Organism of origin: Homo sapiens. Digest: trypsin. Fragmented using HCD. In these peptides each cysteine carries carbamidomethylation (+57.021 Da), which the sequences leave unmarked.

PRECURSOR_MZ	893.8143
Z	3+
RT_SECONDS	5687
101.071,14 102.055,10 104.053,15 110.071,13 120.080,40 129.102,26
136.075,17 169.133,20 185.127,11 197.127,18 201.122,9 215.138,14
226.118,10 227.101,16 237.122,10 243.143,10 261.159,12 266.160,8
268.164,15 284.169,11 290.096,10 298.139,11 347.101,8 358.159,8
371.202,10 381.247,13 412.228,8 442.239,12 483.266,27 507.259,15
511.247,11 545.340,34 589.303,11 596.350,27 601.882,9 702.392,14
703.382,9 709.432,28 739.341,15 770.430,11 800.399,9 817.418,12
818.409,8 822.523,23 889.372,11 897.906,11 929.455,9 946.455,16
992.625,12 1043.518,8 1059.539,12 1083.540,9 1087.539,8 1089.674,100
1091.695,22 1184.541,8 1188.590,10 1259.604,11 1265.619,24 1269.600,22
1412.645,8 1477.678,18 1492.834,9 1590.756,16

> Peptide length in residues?
Length: 24 residues.

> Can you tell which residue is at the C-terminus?
Lysine, written K.

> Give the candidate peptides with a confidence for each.
* NKQAFLDELESSDLPVALLLAQHK (prob. 99%)

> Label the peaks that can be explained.
y2+ +HK at 284.169, y3+ +Q at 412.228, y4+ +A at 483.266, y5+ +L at 596.350, y6+ +L at 709.432, y7+ +L at 822.523, y9+ +VA at 992.625, y10+ +P at 1089.674, y10++ at 545.340, y11++ +L at 601.882, b2+ +NK at 243.143, b3+ +Q at 371.202, b4+ +A at 442.239, b5+ +F at 589.303, b6+ +L at 702.392, b7+ +D at 817.418, b8+ +E at 946.455, b9+ +L at 1059.539, b10+ +E at 1188.590, b13+ +SSD at 1477.678, b13++ at 739.341, b14+ +L at 1590.756, b17++ +PVA at 929.455, y1-H2O+ at 129.102, y2-H2O+ at 266.160, b2-NH3+ at 226.118, b7-NH3+ at 800.399, int. PV-CO at 169.133, int. AL at 185.127, int. PV at 197.127, int. FL at 261.159, int. PVA at 268.164, int. SSD at 290.096, int. LDE at 358.159, int. LPVA at 381.247, Q immonium at 101.071, E immonium at 102.055, H immonium at 110.071, F immonium at 120.080

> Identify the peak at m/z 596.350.
m/z 596.350 is y5+: the last 5 residues (LAQHK), charge 1+.

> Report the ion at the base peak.
m/z: 1089.674 | Ion: y10+ | Description: the last 10 residues (PVALLLAQHK), charge 1+

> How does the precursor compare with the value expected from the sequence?
The deviation from the calculated m/z of 893.8166 is -2.6 ppm.